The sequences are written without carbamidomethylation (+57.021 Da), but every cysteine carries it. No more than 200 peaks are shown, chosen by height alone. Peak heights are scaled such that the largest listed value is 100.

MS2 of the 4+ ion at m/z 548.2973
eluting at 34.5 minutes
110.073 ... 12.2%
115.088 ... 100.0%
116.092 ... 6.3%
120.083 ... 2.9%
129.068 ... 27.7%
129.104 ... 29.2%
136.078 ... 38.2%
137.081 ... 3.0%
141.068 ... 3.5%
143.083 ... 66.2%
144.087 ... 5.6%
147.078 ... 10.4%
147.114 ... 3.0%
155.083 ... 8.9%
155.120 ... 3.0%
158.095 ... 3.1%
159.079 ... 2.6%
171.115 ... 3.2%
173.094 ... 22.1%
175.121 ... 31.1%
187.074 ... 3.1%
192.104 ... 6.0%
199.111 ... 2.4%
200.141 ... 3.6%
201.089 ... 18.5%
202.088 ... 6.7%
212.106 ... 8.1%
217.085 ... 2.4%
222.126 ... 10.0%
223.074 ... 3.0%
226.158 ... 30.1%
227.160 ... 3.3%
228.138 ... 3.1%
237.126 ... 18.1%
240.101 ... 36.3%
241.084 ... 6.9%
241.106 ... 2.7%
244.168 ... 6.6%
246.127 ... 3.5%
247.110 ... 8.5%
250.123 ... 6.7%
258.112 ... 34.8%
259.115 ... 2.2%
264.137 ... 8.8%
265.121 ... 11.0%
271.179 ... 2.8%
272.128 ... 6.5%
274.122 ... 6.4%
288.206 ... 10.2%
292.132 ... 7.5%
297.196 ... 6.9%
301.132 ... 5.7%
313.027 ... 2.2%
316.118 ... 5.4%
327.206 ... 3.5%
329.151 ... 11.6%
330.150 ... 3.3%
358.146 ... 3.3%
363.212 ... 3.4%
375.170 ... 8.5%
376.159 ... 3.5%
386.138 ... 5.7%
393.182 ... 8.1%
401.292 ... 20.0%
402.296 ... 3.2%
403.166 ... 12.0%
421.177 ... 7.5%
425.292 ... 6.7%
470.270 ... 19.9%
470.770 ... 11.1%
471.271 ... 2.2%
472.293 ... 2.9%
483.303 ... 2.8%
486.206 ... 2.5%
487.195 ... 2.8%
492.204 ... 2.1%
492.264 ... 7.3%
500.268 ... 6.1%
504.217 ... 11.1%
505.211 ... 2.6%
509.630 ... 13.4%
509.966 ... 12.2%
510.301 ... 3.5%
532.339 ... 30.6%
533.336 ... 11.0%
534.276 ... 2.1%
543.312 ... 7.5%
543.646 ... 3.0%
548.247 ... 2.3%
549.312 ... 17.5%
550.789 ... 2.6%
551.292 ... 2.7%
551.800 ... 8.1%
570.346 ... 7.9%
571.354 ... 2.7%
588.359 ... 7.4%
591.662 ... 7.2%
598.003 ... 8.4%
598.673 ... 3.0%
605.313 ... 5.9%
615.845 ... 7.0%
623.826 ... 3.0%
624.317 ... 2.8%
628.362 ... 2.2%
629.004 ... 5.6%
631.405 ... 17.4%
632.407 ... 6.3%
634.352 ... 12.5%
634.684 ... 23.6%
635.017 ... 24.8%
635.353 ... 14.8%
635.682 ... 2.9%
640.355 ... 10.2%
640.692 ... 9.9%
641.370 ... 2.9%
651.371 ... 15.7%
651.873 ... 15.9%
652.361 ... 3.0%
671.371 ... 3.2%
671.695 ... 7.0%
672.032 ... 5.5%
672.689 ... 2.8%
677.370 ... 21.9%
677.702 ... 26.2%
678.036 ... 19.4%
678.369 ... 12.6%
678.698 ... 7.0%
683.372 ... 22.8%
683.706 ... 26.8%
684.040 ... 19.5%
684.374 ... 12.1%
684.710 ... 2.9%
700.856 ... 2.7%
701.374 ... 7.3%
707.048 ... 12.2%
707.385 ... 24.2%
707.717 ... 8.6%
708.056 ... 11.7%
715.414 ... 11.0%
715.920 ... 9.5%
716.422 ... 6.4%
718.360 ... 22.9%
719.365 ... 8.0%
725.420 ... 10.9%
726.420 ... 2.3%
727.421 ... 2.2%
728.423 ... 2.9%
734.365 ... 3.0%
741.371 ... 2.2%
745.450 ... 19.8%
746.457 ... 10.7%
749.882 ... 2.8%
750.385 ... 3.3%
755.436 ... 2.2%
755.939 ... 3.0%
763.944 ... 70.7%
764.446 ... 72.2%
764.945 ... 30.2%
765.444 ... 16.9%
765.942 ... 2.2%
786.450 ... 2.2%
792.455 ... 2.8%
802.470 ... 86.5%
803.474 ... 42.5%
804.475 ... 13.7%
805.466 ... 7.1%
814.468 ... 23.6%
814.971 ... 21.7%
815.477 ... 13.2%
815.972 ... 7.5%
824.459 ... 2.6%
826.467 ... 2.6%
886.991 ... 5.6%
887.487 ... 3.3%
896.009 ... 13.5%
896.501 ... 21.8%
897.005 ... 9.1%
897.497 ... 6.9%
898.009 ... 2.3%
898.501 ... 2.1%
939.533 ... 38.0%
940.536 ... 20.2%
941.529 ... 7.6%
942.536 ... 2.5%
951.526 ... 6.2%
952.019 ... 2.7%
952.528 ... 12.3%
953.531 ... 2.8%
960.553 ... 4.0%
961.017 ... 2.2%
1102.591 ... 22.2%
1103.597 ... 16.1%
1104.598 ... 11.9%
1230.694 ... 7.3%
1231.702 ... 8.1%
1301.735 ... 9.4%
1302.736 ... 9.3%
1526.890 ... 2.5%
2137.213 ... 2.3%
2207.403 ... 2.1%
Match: AAEQYTPKAKYHGNVMLLR [99%]
Mods: none
Chemical formula: C98H156N28O27S
Backbone bonds with an ion: 18 of 18
Ion assignments:
mz,ion
175.121,y1
288.206,y2
401.292,y3
532.339,y4
631.405,y5
745.450,y6
802.470,y7
939.533,y8
470.270,y8 2+
1102.591,y9
551.800,y9 2+
1230.694,y10
615.845,y10 2+
1301.735,y11
651.371,y11 2+
715.414,y12 2+
1526.890,y13
763.944,y13 2+
509.630,y13 3+
814.468,y14 2+
543.312,y14 3+
896.009,y15 2+
640.355,y16 3+
683.372,y17 3+
707.048,y18 3+
143.083,b2
272.128,b3
672.689,b18 3+
158.095,y1-NH3
271.179,y2-NH3
728.423,y6-NH3
755.436,y13-NH3 2+
805.466,y14-H2O 2+
886.991,y15-H2O 2+
951.526,y16-NH3 2+
115.088,a2
171.115,internal-TP-CO
173.094,internal-AE-CO
199.111,internal-TP
200.141,internal-KA
201.089,internal-AE
226.158,internal-PK
237.126,internal-YT-CO
240.101,internal-EQ-H2O
247.110,internal-YT-H2O
258.112,internal-EQ
264.137,internal-QY-CO
265.121,internal-YT
292.132,internal-QY
297.196,internal-PKA
301.132,internal-YH
327.206,internal-TPK
329.151,internal-AEQ
375.170,internal-QYT-H2O
393.182,internal-QYT
403.166,internal-EQY-H2O
421.177,internal-EQY
425.292,internal-PKAK
500.268,internal-AKYH
588.359,internal-PKAKY
725.420,internal-PKAKYH
110.073,imm(H)
136.078,imm(Y)
116.092,a2 13C
137.081,imm(Y) 13C
144.087,b2 13C
227.160,internal-PK 13C
241.106,internal-EQ-H2O 13C
259.115,internal-EQ 13C
402.296,y3 13C
470.770,y8 2+ 13C
471.271,y8 2+ 13C2
509.966,y13 3+ 13C
510.301,y13 3+ 13C2
543.646,y14 3+ 13C
632.407,y5 13C
640.692,y16 3+ 13C
651.873,y11 2+ 13C
683.706,y17 3+ 13C
684.040,y17 3+ 13C2
684.374,y17 3+ 13C3
707.385,y18 3+ 13C
707.717,y18 3+ 13C2
708.056,y18 3+ 13C3
715.920,y12 2+ 13C
716.422,y12 2+ 13C2
726.420,internal-PKAKYH 13C
727.421,internal-PKAKYH 13C2
746.457,y6 13C
755.939,y13-NH3 2+ 13C
764.446,y13 2+ 13C
764.945,y13 2+ 13C2
765.444,y13 2+ 13C3
803.474,y7 13C
804.475,y7 13C2
814.971,y14 2+ 13C
815.477,y14 2+ 13C2
815.972,y14 2+ 13C3
887.487,y15-H2O 2+ 13C
940.536,y8 13C
1103.597,y9 13C
1104.598,y9 13C2
1231.702,y10 13C
1302.736,y11 13C

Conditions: The biological material was derived from Homo sapiens. Digest: trypsin. Fragmentation used: HCD.